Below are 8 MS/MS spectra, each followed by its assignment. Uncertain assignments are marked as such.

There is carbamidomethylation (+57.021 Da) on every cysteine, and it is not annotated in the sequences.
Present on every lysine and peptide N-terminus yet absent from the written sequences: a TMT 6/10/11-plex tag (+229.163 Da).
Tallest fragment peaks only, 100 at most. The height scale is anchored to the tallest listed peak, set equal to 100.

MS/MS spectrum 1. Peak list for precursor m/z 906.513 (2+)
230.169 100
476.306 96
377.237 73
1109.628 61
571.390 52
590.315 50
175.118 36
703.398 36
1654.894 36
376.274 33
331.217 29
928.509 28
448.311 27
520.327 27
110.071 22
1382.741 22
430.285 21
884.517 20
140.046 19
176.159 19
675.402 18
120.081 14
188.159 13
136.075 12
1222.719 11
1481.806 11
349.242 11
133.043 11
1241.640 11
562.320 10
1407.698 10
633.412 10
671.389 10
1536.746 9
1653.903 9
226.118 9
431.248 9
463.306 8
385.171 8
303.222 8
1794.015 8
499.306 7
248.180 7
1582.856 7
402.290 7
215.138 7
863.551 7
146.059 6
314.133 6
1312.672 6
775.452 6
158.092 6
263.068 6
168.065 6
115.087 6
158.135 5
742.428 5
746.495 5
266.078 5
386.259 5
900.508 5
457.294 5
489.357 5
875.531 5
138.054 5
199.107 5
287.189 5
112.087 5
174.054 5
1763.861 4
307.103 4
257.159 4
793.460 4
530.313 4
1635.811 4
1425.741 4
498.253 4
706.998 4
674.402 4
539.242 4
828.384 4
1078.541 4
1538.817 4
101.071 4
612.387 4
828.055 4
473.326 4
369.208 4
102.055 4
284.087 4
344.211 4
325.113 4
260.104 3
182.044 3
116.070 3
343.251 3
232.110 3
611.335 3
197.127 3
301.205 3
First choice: TVCLPQPTDAILVR [99%]
Fragment annotation:
230.17 → intact tag
1109.63 → y10
571.39 → y5
590.32 → b3
175.12 → y1
703.40 → b4
331.22 → b1
928.51 → b6
1382.74 → y12
430.29 → b2
884.52 → y8
675.40 → a4
1222.72 → y11
1481.81 → y13
133.04 → imm(C(cam))
1241.64 → b9
562.32 → a3
385.17 → internal-PTDA
303.22 → a1
402.29 → a2
314.13 → internal-PTD
1312.67 → b10
158.09 → y1-NH3
112.09 → imm(R-NH3)
257.16 → y2-NH3
498.25 → internal-PTDAI
539.24 → internal-PQPTD
101.07 → imm(Q)
611.34 → internal-PTDAIL

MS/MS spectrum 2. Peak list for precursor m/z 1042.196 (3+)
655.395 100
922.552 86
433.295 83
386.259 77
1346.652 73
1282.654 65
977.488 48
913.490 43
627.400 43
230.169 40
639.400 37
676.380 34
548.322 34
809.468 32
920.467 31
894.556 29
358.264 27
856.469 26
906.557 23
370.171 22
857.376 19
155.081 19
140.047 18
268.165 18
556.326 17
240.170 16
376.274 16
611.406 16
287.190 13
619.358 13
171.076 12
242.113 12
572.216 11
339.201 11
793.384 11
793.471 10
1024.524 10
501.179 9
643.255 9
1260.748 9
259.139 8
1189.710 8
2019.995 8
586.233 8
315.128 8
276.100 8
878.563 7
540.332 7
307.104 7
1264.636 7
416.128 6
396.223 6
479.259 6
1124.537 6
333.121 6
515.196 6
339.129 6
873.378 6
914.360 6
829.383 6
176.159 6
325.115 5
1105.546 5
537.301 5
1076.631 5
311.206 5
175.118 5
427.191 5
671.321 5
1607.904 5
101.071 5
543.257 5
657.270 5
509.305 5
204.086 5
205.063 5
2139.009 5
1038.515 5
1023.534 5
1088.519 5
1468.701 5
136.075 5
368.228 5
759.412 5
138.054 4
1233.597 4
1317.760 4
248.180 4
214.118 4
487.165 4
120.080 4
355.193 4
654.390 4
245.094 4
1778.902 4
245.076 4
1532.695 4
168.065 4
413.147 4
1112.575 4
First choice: GVP[Oxidation]GVPGIPGLAGM[Oxidation]QGEP[Oxidation]GAQGPM[Oxidation]GADGK [35%]; GVP[Oxidation]GVPGIPGLAGM[Oxidation]QGEP[Oxidation]GAQGP[Oxidation]MGADGK [15%]; GVPGVP[Oxidation]GIPGLAGM[Oxidation]QGEP[Oxidation]GAQGPM[Oxidation]GADGK [10%]; GVPGVP[Oxidation]GIPGLAGM[Oxidation]QGEP[Oxidation]GAQGP[Oxidation]MGADGK [5%]
The site of the modification is ambiguous.
Fragment annotation (first sequence):
655.40 → b5
922.55 → b8
433.30 → y2
386.26 → b2
1346.65 → y12
1282.65 → y12-CH4SO
977.49 → y8
913.49 → y8-CH4SO
627.40 → a5
230.17 → intact tag
676.38 → y5
548.32 → y3
809.47 → b7
920.47 → y7
894.56 → a8
358.26 → a2
856.47 → y7-CH4SO
370.17 → internal-P[Oxidation]GAQ
155.08 → internal-PG
268.17 → internal-PGI
556.33 → b4
376.27 → y1
287.19 → b1
619.36 → y4
171.08 → internal-P[Oxidation]G
242.11 → internal-P[Oxidation]GA
339.20 → internal-PGLA
1260.75 → b12
1189.71 → b11
315.13 → internal-QGE
276.10 → internal-M[Oxidation]Q
396.22 → internal-PGLAG
333.12 → internal-GM[Oxidation]Q
1105.55 → y9
537.30 → internal-P[Oxidation]GVPGI
1076.63 → b10
427.19 → internal-P[Oxidation]GAQG
101.07 → imm(Q)
543.26 → internal-PGLAGM[Oxidation]
205.06 → internal-GM[Oxidation]
1088.52 → y9-NH3
759.41 → y6-CH4SO
1233.60 → y11
1317.76 → b13
245.09 → internal-PM[Oxidation]

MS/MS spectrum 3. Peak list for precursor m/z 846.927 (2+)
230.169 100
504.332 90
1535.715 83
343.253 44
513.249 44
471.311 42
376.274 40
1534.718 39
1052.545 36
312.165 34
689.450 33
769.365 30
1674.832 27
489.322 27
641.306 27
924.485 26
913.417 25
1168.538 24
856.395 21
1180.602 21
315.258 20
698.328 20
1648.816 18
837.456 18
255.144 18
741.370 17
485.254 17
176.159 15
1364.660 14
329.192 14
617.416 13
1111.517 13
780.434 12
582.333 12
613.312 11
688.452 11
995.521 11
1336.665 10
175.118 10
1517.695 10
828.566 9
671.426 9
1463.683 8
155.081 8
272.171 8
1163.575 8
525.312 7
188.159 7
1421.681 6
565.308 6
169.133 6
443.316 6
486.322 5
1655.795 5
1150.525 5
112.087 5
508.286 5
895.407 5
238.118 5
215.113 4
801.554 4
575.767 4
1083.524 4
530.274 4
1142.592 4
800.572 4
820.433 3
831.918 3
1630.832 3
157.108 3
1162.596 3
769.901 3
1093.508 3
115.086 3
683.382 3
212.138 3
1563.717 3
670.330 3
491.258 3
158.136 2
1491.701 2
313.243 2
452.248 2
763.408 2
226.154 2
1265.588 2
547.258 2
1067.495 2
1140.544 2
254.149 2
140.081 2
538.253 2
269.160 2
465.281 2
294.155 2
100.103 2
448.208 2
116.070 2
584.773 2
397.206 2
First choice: N[Ammonia-loss]GEQGASGPTGPVGPR [70%]
Fragment annotation:
230.17 → intact tag
513.25 → b3
1052.55 → y12
312.17 → y3-NH3
769.37 → b6
641.31 → b4
924.49 → y10
913.42 → b8
1168.54 → b11
856.40 → b7
1180.60 → y13
698.33 → b5
837.46 → y9
255.14 → y2-NH3
741.37 → a6
485.25 → a3
1364.66 → b13
329.19 → y3
1111.52 → b10
780.43 → y8
582.33 → y6
613.31 → a4
995.52 → y11
1336.67 → a13
175.12 → y1
272.17 → y2
1163.58 → y13-NH3
525.31 → y5
1421.68 → b14
565.31 → y6-NH3
1150.53 → b11-H2O
112.09 → imm(R-NH3)
508.29 → y5-NH3
895.41 → b8-H2O
1083.52 → a10
820.43 → y9-NH3
157.11 → y1-H2O
1162.60 → y13-H2O
1093.51 → b10-H2O
683.38 → y7
670.33 → a5
452.25 → internal-PTGPV
763.41 → y8-NH3
1265.59 → b12
1140.54 → a11
254.15 → internal-GPV

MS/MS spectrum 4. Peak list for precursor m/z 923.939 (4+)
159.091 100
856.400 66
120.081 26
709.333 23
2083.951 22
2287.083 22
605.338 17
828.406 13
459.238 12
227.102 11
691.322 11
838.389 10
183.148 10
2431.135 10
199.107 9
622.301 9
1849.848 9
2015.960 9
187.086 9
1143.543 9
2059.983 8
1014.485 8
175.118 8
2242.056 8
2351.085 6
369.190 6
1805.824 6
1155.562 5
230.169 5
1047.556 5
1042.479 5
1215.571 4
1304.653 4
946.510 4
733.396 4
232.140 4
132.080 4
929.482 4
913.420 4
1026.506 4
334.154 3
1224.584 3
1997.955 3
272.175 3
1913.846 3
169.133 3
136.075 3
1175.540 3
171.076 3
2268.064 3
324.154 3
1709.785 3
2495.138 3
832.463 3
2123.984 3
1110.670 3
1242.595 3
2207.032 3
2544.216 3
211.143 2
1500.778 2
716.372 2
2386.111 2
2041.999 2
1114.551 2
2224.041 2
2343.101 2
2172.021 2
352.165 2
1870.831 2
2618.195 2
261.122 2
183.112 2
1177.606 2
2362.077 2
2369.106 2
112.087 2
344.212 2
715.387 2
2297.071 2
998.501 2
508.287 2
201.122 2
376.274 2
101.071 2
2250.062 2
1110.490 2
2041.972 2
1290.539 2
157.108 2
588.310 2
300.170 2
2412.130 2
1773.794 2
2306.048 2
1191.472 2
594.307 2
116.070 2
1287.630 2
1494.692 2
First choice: unassigned

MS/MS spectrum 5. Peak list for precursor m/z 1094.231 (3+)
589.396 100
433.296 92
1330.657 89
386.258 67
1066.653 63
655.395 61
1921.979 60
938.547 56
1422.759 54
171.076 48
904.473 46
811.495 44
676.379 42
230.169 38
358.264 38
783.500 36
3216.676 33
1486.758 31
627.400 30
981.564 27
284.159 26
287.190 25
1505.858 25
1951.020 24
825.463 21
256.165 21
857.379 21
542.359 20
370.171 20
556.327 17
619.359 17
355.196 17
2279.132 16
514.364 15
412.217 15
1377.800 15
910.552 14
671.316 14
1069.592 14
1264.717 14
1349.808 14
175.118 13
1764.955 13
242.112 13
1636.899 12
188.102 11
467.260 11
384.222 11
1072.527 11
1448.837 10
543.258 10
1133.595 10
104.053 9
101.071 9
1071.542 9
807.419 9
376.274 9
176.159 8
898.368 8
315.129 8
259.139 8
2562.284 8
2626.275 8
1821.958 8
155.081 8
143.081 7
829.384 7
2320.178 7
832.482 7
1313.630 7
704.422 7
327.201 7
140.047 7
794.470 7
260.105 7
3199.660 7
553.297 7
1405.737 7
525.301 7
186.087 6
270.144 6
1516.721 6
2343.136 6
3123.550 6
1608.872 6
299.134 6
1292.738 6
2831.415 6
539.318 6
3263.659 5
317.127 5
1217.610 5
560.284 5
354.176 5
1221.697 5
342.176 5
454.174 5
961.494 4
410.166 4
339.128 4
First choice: GVP[Oxidation]GVP[Oxidation]GIP[Oxidation]GLAGMQGEPGAQGPM[Oxidation]GADGKR [40%]; GVP[Oxidation]GVP[Oxidation]GIP[Oxidation]GLAGMQGEP[Oxidation]GAQGPMGADGKR [15%]; GVP[Oxidation]GVP[Oxidation]GIP[Oxidation]GLAGMQGEPGAQGP[Oxidation]MGADGKR [15%]
The site of the modification is ambiguous.
Fragment annotation (first sequence):
589.40 → y3
386.26 → b2
655.40 → b5
938.55 → b8
1422.76 → y13-CH4SO
230.17 → intact tag
358.26 → a2
1486.76 → y13
627.40 → a5
284.16 → internal-P[Oxidation]GI
287.19 → b1
825.46 → b7
556.33 → b4
355.20 → internal-P[Oxidation]GLA
2279.13 → y22-CH4SO
514.36 → y2-H2O
412.22 → internal-P[Oxidation]GLAG
910.55 → a8
1069.59 → y9-CH4SO
175.12 → y1
543.26 → internal-P[Oxidation]GLAGM
1133.60 → y9
104.05 → imm(M)
101.07 → imm(Q)
315.13 → internal-QGE
2562.28 → y25-CH4SO
2626.28 → y25
832.48 → y6
704.42 → y4
260.11 → internal-AGM
553.30 → internal-P[Oxidation]GVP[Oxidation]GI
270.14 → internal-VP[Oxidation]G
2343.14 → y22
1292.74 → b12
2831.42 → y28-CH4SO
317.13 → internal-GMQ
354.18 → internal-PGAQ
1221.70 → b11

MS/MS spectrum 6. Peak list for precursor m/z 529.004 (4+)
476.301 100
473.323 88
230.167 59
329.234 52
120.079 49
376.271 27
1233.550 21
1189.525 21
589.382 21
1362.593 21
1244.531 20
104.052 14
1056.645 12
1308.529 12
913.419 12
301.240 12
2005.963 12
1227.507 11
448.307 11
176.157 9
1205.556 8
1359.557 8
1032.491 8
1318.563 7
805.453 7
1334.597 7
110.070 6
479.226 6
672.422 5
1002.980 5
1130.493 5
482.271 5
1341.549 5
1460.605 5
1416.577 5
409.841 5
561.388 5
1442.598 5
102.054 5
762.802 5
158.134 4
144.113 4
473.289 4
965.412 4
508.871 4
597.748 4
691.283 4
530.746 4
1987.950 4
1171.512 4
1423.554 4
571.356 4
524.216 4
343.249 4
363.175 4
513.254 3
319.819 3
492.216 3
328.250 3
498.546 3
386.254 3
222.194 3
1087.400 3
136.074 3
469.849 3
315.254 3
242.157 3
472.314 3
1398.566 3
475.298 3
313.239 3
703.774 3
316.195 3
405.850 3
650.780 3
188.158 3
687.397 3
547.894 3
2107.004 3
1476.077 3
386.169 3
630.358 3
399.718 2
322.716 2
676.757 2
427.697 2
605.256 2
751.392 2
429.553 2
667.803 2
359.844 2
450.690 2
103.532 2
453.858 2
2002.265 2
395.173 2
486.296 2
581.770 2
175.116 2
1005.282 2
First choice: VFITDNFEEMM[Oxidation]PK plus a calcium ion in place of two protons (+37.947 Da), site not determined [60%]; VFITDNFEEM[Oxidation]MPK plus a calcium ion in place of two protons (+37.947 Da), site not determined [30%]
The site of the modification is ambiguous.
Fragment annotation (first sequence):
476.30 → b2
473.32 → y2
230.17 → intact tag
329.23 → b1
120.08 → imm(F)
376.27 → y1
1233.55 → b8
589.38 → b3
1362.59 → b9
1244.53 → y8-CH4SO
104.05 → imm(M)
1308.53 → y8
301.24 → a1
448.31 → a2
1205.56 → a8
1359.56 → y9-CH4SO
805.45 → b5
1334.60 → a9
672.42 → b4-H2O
1130.49 → y7-CH4SO
1460.61 → y10-CH4SO
561.39 → a3
102.05 → imm(E)
762.80 → y10^2
597.75 → y7^2
1423.55 → y9
524.22 → y6^2
492.22 → y6-CH4SO^2
703.77 → y9-NH3^2
687.40 → y4-CH4SO
751.39 → y4

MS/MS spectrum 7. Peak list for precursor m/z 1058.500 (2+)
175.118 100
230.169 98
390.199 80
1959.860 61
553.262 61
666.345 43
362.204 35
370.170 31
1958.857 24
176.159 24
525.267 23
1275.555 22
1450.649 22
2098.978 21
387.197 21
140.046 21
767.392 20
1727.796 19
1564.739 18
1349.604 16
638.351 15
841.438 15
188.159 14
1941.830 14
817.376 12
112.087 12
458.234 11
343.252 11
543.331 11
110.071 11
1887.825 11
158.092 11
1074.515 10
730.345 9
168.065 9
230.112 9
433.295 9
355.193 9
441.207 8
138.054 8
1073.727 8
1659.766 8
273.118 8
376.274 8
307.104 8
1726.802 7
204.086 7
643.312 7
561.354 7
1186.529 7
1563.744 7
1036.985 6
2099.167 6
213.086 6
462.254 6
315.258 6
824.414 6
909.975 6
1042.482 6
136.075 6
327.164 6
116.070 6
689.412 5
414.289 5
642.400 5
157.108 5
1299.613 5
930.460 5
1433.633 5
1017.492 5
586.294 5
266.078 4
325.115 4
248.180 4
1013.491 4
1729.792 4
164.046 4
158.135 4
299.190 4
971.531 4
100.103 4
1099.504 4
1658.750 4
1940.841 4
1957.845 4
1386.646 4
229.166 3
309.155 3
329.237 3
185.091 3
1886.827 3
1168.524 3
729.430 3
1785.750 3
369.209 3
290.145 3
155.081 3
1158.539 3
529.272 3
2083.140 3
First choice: CYITGW[Dioxidation]GSLSSGGAAPDR [90%]
Fragment annotation:
175.12 → y1
230.17 → intact tag
390.20 → b1
553.26 → b2
666.35 → b3
362.20 → a1
370.17 → y3-NH3
525.27 → a2
1275.56 → y13-NH3
1450.65 → y15
387.20 → y3
767.39 → b4
1349.60 → y14
638.35 → a3
817.38 → y9
112.09 → imm(R-NH3)
458.23 → y4
158.09 → y1-NH3
1074.52 → y12
730.35 → y8
441.21 → y4-NH3
273.12 → y2-NH3
1726.80 → y17
643.31 → y7
1186.53 → b8
1563.74 → y16
213.09 → internal-PD
824.41 → b5
1042.48 → b6
136.08 → imm(Y)
157.11 → y1-H2O
1299.61 → b9
930.46 → y10
1433.63 → y15-NH3
1017.49 → y11
586.29 → y6
1729.79 → b15
1099.50 → b7
1658.75 → b14
1386.65 → b10
185.09 → internal-PD-CO
1168.52 → b8-H2O
290.15 → y2
1158.54 → a8
529.27 → y5

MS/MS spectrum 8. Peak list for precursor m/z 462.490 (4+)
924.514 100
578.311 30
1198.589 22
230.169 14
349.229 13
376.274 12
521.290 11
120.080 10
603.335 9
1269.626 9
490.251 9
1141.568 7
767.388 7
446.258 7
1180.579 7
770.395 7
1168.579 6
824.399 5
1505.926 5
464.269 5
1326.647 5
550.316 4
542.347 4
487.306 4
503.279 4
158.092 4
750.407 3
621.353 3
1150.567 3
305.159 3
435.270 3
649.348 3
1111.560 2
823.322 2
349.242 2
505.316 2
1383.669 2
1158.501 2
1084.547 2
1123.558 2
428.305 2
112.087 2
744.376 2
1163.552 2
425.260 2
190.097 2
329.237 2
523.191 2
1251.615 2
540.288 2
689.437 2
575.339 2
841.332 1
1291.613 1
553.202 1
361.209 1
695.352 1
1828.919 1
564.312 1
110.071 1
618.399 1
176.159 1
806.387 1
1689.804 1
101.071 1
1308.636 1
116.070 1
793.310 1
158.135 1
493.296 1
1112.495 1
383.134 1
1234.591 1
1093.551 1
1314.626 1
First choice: unassigned

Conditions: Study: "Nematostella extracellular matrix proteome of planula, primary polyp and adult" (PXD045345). Origin (species): Nematostella vectensis. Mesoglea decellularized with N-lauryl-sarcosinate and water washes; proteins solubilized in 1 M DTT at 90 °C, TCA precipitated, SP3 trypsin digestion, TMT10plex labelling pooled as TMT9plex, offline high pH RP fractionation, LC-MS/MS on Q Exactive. Enzymatic digestion was performed using trypsin. Measurements were performed with Q Exactive as the instrument.